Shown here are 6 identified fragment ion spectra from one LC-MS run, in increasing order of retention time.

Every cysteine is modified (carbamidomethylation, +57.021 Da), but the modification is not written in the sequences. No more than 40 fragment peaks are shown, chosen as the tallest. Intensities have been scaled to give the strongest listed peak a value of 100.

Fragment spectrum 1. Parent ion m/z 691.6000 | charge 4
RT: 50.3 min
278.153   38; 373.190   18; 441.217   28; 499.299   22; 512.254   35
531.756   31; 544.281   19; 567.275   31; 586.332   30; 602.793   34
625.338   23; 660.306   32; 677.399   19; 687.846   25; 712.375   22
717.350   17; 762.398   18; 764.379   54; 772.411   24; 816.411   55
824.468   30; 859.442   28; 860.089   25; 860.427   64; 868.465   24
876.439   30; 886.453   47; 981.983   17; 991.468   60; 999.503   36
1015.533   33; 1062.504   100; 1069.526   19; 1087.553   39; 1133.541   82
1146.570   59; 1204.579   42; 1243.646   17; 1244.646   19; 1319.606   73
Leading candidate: LAMGVGALRQDAFLDAAADNHLAYMK as its M+1 isotope
Estimated probability: 99%
Peaks accounted for: {"278.153": "y2", "441.217": "y3", "512.254": "y4", "625.338": "y5", "762.398": "y6", "876.439": "y7", "991.468": "y8", "1062.504": "y9", "531.756": "y9^2", "1133.541": "y10", "567.275": "y10^2", "1204.579": "y11", "602.793": "y11^2", "1319.606": "y12", "660.306": "y12^2", "764.379": "y21^3", "816.411": "y23^3", "860.089": "y24^3", "373.190": "b4", "1069.526": "b21^2", "860.427": "y24^3 M+1"}

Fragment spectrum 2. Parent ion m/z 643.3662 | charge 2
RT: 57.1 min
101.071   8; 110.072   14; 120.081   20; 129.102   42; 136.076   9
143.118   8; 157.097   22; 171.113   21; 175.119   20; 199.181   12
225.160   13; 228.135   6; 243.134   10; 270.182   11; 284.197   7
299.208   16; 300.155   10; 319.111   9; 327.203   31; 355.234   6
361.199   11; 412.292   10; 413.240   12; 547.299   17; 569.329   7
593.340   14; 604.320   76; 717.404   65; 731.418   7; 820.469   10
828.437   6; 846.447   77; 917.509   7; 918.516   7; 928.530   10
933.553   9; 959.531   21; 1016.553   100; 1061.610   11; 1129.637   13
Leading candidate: GVIGLELGSVWR
Estimated probability: 99%
Peaks accounted for: {"175.119": "y1", "361.199": "y2", "547.299": "y4", "604.320": "y5", "717.404": "y6", "846.447": "y7", "959.531": "y8", "1016.553": "y9", "1129.637": "y10", "157.097": "b2", "270.182": "b3", "327.203": "b4", "569.329": "b6", "828.437": "y7-18", "129.102": "a2", "299.208": "a4", "143.118": "int(IG-28)", "171.113": "int(IG)", "243.134": "int(LE)", "284.197": "int(IGL)", "300.155": "int(GLE)", "413.240": "int(IGLE)"}

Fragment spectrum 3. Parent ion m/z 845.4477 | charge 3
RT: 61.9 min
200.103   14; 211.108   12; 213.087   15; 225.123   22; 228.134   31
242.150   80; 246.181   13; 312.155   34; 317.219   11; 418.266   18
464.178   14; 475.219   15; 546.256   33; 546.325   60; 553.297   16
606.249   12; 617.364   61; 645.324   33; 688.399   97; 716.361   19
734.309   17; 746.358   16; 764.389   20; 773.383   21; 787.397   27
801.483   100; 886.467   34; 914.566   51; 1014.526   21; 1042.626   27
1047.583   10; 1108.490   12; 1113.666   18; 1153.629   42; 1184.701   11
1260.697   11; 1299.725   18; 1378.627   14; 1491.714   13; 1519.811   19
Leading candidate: LQPDVYAVQGYDAAQLLAAGATAVK as its M+1 isotope
Estimated probability: 99%
Peaks accounted for: {"246.181": "y2", "317.219": "y3", "418.266": "y4", "546.325": "y6", "617.364": "y7", "688.399": "y8", "801.483": "y9", "914.566": "y10", "1042.626": "y11", "1113.666": "y12", "1184.701": "y13", "1299.725": "y14", "1519.811": "y16", "242.150": "b2", "553.297": "b5", "716.361": "b6", "787.397": "b7", "886.467": "b8", "1014.526": "b9", "1491.714": "b14", "225.123": "b2-17", "200.103": "int(AQ)", "213.087": "int(PD)", "228.134": "int(VQ)", "312.155": "int(PDV)", "464.178": "int(QGYD)", "475.219": "int(PDVY)", "546.256": "int(PDVYA)", "645.324": "int(PDVYAV)"}

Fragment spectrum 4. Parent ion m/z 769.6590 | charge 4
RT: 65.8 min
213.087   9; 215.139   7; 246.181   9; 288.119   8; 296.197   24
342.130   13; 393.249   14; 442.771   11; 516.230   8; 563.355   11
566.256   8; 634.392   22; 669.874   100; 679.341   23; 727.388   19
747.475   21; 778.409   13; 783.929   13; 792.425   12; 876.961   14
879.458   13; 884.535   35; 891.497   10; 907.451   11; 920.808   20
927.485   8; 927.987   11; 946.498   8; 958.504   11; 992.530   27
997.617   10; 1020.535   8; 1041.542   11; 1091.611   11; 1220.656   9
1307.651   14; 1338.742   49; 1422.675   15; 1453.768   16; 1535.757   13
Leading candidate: VTIAEVEHIVETGELDPDEIHLAGIFVK as its M+2 isotope
Estimated probability: 99%
Peaks accounted for: {"246.181": "y2", "393.249": "y3", "563.355": "y5", "634.392": "y6", "747.475": "y7", "884.535": "y8", "442.771": "y8^2", "997.617": "y9", "1338.742": "y12", "669.874": "y12^2", "1453.768": "y13", "727.388": "y13^2", "783.929": "y14^2", "876.961": "y16^2", "927.485": "y17^2", "1041.542": "y19^2", "920.808": "y25^3", "958.504": "y26^3", "879.458": "b8", "1091.611": "b10", "1220.656": "b11", "296.197": "b3-18", "213.087": "int(DP)", "215.139": "int(TI)", "288.119": "int(ETG)", "342.130": "int(PDE)", "927.987": "y17^2 M+1"}

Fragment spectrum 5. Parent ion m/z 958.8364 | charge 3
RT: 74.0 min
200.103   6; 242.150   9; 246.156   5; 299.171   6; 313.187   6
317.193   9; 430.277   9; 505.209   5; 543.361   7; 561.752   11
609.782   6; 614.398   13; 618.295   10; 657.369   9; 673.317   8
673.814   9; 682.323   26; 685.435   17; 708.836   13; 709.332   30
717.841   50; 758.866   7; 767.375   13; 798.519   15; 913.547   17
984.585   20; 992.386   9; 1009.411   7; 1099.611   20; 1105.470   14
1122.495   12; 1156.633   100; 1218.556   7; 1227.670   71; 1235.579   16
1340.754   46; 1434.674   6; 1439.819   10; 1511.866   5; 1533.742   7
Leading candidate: QNWDEHAQILQAVIAGDADLAALLAAR as its M+1 isotope
Estimated probability: 99%
Peaks accounted for: {"246.156": "y2", "317.193": "y3", "430.277": "y4", "543.361": "y5", "614.398": "y6", "685.435": "y7", "798.519": "y8", "913.547": "y9", "984.585": "y10", "1099.611": "y11", "1156.633": "y12", "1227.670": "y13", "1340.754": "y14", "1439.819": "y15", "1009.411": "b8", "505.209": "b8^2", "1122.495": "b9", "561.752": "b9^2", "1235.579": "b10", "618.295": "b10^2", "682.323": "b11^2", "1434.674": "b12", "717.841": "b12^2", "1533.742": "b13", "767.375": "b13^2", "992.386": "b8-17", "1105.470": "b9-17", "1218.556": "b10-17", "609.782": "b10-17^2", "673.317": "b11-18^2", "673.814": "b11-17^2", "708.836": "b12-18^2", "709.332": "b12-17^2", "758.866": "b13-17^2", "200.103": "int(AQ)", "242.150": "int(QI)", "299.171": "int(QAV)", "313.187": "int(AQI)"}

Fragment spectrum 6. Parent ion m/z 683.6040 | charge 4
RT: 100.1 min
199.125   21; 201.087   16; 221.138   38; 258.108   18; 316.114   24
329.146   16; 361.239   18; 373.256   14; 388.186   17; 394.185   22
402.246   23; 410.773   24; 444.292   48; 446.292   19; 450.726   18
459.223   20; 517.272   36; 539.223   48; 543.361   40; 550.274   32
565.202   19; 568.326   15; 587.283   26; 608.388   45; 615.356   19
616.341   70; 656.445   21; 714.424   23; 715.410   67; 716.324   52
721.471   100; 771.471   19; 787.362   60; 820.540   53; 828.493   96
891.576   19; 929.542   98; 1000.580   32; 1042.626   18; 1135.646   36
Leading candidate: [Delta:H(2)C(2)]-VFDAQEALQAAFDAGELTGDLVAVVR
Estimated probability: 85%
Alternative assignments: something unlisted 15%
Peaks accounted for: {"373.256": "y3", "444.292": "y4", "543.361": "y5", "656.445": "y6", "771.471": "y7", "828.493": "y8", "929.542": "y9", "1042.626": "y10", "388.186": "b3", "459.223": "b4", "587.283": "b5", "716.324": "b6", "787.362": "b7", "258.108": "int(AGE)", "329.146": "int(AQE)"}

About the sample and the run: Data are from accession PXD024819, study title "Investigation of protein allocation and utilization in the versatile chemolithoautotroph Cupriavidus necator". The sample originates from Cupriavidus necator H16. Cleaved with trypsin. Precursors were fragmented using HCD; instrument: Q Exactive HF.